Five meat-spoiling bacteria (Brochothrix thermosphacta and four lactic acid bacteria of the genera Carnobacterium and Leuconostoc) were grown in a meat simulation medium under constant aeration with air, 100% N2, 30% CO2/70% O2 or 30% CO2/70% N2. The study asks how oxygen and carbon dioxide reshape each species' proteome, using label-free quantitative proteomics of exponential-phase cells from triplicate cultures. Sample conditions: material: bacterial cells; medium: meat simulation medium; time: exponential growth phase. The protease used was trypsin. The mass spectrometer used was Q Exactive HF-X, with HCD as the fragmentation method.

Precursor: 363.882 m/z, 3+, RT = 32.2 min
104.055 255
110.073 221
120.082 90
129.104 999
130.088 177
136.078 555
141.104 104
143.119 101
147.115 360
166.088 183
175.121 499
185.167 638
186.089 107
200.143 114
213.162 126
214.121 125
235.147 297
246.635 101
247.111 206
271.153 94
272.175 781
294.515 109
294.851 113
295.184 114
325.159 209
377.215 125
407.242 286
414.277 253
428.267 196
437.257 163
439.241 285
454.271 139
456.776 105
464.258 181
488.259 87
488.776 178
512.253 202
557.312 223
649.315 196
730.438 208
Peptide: LVM(+15.99)GMKPGLK
Confidence: 95%
Calculated monoisotopic mass: 1088.6086 Da | Organism: Carnobacterium maltaromaticum | Order taken from the database: G4-K6, P7-L9
Peak identities:
104.06 Imm-M
129.10 y1-18
130.09 y1-17
147.12 y1
185.17 a2
213.16 b2
407.24 y8-64(2+)
414.28 y4
439.24 y8(2+)
456.78 y9-64(2+)
488.78 y9(2+)
730.44 y7